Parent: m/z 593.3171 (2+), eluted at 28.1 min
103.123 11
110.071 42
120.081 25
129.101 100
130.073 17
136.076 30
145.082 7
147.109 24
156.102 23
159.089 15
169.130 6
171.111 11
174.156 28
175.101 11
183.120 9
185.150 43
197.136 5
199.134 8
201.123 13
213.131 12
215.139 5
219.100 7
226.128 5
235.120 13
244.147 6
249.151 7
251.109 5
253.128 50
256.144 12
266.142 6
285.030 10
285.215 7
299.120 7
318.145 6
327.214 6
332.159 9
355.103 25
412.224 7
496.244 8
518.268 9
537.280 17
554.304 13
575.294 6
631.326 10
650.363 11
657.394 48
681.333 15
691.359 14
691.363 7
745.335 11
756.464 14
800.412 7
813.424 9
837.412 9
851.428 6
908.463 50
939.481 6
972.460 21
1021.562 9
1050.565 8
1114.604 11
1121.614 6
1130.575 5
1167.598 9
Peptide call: VTTAYIGNIPH
Confidence: fairly confident, 85%
Competing matches: other, doubtful, 15%
Mods: none
Calculated mass: 1184.6190 Da
Precursor mass error: +0.6 ppm
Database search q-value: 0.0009
Order not fixed by the main ion series: V1-T2, T3-A4, G7-I9, P10-H11
Fragment ions: y2 = 253.128; Imm-H = 110.071; Imm-Y = 136.076; y5 = 537.280; b2 = 201.123; y2-H2O = 235.120; y6 = 650.363; y7 = 813.424; b5-H2O = 518.268

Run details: Enzyme: trypsin.